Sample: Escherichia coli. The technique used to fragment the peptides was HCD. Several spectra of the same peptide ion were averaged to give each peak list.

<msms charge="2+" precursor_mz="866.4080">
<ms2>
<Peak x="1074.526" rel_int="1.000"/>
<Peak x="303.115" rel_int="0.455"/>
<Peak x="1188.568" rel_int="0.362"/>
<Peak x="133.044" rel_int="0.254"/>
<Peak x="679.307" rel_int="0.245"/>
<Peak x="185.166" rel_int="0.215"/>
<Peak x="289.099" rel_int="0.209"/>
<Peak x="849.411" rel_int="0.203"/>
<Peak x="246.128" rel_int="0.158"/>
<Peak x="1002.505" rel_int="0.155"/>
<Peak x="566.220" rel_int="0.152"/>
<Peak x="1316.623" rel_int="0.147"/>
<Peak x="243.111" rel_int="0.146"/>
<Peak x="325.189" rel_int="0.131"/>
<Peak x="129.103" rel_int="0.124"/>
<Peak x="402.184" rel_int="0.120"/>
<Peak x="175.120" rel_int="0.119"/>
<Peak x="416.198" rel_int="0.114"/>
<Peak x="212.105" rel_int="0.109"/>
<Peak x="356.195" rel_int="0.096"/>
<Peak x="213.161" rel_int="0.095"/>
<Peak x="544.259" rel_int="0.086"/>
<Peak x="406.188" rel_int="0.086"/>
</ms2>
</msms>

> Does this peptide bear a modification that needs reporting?
Yes, it has carbamidomethylation on C3, carbamidomethylation on C12 and carbamidomethylation on C13.

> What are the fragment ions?
175.120 y1
406.188 y3
566.220 y4
679.307 y5
849.411 y7
1074.526 y9
1188.568 y10
1316.623 y11
303.115 b3
416.198 b4
544.259 b5
212.105 internal NP
243.111 internal QN
356.195 internal LQN
402.184 internal C(cam)LQ
133.044 C(cam) immonium

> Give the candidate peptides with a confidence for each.
AAC(cam)LQNPQGILC(cam)C(cam)AR, very high, 99%